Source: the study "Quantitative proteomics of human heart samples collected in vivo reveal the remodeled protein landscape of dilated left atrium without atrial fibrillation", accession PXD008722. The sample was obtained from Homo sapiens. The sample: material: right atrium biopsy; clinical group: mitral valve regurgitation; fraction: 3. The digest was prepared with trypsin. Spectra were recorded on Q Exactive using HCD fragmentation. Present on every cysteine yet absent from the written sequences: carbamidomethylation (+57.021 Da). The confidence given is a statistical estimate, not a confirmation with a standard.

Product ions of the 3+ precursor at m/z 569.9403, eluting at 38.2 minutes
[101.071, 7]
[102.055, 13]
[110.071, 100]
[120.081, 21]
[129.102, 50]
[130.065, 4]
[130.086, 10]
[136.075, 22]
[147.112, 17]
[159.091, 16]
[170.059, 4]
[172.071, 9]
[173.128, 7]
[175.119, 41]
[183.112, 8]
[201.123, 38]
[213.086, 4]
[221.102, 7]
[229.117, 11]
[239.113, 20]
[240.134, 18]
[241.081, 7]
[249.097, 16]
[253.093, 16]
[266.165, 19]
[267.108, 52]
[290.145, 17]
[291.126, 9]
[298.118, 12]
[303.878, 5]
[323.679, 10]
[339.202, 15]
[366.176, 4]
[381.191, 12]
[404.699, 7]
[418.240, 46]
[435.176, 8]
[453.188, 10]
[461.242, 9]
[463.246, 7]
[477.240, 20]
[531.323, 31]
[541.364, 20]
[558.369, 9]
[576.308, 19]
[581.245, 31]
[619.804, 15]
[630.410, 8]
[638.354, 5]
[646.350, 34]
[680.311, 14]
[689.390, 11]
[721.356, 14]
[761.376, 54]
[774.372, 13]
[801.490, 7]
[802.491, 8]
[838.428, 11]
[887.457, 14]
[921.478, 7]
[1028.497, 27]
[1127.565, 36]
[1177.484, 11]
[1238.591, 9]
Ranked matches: {"HEWQVN[Ammonia-loss]GLDDIKDR": 0.70}
Precursor neutral mass: 1706.799 Da
Matched peaks: imm(Q) at 101.071; imm(E) at 102.055; imm(H) at 110.071; imm(W) at 159.091; y1 at 175.119; internal LD-CO at 201.123; internal LD at 229.117; a2 at 239.113; b2-H2O at 249.097; y4++ at 266.165; b2 at 267.108; y2 at 290.145; b4++ at 291.126; y5++ at 323.679; y6++ at 381.191; y3 at 418.240; b3-H2O at 435.176; b3 at 453.188; y4 at 531.323; b4 at 581.245; y11-NH3++ at 619.804; y5 at 646.350; b5 at 680.311; y12++ at 721.356; y6 at 761.376; y9 at 1028.497; y10 at 1127.565; b10 at 1177.484; y11-NH3 at 1238.591